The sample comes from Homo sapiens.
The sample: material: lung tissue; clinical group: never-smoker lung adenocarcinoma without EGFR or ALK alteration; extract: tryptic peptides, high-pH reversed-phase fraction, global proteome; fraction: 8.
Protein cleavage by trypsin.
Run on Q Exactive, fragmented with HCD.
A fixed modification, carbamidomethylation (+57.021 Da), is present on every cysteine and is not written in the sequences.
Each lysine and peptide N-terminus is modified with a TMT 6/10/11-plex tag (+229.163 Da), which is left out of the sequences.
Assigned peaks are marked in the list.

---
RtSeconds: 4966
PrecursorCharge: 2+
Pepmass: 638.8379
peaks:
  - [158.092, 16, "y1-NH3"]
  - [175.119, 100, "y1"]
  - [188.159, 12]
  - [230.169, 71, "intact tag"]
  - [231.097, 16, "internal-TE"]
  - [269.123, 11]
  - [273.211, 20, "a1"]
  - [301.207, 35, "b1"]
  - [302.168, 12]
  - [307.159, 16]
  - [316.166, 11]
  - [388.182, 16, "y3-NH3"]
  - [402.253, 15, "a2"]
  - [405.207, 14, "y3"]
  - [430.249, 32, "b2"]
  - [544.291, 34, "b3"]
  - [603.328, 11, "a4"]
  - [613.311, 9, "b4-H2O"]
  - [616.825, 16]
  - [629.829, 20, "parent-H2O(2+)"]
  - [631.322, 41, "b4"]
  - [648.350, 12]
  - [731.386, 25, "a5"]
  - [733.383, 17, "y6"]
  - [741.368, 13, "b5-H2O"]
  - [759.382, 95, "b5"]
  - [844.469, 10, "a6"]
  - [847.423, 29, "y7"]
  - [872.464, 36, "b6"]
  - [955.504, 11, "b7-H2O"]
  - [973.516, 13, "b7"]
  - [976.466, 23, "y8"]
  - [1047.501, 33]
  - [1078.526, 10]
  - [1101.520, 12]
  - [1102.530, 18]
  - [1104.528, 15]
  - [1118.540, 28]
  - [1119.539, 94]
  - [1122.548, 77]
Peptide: AENSQLTER
Confidence: very high, 99%
Modified residues: only the fixed ones
Elemental formula: C49[13C]4H90N15[15N]O20
Theoretical neutral mass: 1275.6622 Da
Error: -0.7 ppm
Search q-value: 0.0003
Observed mass: 1275.661 Da